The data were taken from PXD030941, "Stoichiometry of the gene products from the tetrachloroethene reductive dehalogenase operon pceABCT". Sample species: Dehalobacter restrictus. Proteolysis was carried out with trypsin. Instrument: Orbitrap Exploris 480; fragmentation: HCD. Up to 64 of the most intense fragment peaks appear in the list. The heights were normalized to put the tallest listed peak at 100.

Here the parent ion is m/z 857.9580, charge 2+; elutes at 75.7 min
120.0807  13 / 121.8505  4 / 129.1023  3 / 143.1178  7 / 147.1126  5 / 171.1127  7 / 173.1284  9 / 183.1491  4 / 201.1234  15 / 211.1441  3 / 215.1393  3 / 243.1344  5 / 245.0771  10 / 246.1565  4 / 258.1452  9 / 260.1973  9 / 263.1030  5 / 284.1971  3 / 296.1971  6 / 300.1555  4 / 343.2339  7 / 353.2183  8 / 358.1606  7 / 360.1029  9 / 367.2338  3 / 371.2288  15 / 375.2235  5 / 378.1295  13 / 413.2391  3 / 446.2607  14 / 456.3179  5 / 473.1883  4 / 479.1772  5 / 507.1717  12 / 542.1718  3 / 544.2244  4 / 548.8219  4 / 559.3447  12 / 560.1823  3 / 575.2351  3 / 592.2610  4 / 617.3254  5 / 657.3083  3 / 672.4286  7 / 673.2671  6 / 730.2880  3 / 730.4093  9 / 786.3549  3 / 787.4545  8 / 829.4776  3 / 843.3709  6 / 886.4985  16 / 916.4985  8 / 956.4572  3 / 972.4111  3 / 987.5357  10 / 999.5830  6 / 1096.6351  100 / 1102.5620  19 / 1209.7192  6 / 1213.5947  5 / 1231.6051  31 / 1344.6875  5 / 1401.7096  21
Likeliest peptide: LSIGIEDAEDIIADLK
Match confidence: almost certain, 99%
Runners-up: -
Share of listed intensity explained: 44%
Backbone bonds with an ion: 14 of 15
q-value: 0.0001
Species: Dehalobacter restrictus
Order not shown by the fragments: L1-S2
Fragment annotation:
1231.61	y11
1401.71	y13
1102.56	y10
201.12	b2
371.23	b4
446.26	y4
559.34	y5
987.54	y9
173.13	a2
260.20	y2
258.15	internal SIG
353.22	b4-H2O
916.50	y8
787.45	y7
672.43	y6
358.16	internal IED
343.23	a4
296.20	b3-H2O
375.22	y3
1344.69	y12
147.11	y1
1213.59	y11-H2O
300.16	internal GIE
284.20	internal IGI
413.24	internal IGIE
129.10	y1-H2O
Probable second peptide in the scan: FDDELPLGVILEEAR, 2+, precursor 858.45. Ions: y2 246.16, b2 263.10, b3 378.13, b4 507.17, y5 617.33, y6 730.41, y7 829.48, y8 886.50, y9 999.58, y10 1096.64, y11 1209.72